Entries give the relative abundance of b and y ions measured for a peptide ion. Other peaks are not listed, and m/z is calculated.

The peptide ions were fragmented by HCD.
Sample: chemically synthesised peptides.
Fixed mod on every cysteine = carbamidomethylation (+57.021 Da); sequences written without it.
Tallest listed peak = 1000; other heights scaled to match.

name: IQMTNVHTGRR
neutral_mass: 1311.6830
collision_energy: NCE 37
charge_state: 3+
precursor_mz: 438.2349
mz: [175.119, 536.277, 600.307, 470.757, 242.150, 420.233, 313.678, 363.212, 489.289, 626.348, 388.242, 569.793, 839.459, 463.232, 940.507, 331.220, 373.190, 491.742, 725.417, 1071.548]
intensity: [1000, 900, 440, 430, 200, 190, 160, 140, 130, 130, 70, 70, 50, 40, 40, 30, 30, 20, 20, 20]
ann: ["y1", "y9++", "y10++", "y8++", "b2", "y7++", "y5++", "y6++", "y4", "y5", "y3", "b10++", "y7", "b8++", "y8", "y2", "b3", "b9++", "y6", "y9"]

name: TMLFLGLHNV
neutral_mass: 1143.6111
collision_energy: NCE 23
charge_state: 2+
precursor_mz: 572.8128
mz: [912.530, 233.095, 799.446, 539.294, 652.378, 346.180, 493.248, 369.188, 456.769, 606.332, 482.272, 522.289, 232.129, 514.273, 663.353, 776.438, 1027.539, 1043.571]
intensity: [1000, 800, 750, 560, 520, 410, 190, 140, 130, 80, 50, 50, 40, 30, 30, 20, 20, 20]
ann: ["y8", "b2", "y7", "y5", "y6", "b3", "b4", "y3", "y8++", "b5", "y4", "y9++", "y2", "b9++", "b6", "b7", "b9", "y9"]

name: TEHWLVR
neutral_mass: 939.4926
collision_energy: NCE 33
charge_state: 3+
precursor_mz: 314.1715
mz: [573.351, 175.119, 387.271, 274.187, 355.708, 368.156, 710.410]
intensity: [1000, 520, 490, 410, 190, 80, 30]
ann: ["y4", "y1", "y3", "y2", "y5++", "b3", "y5"]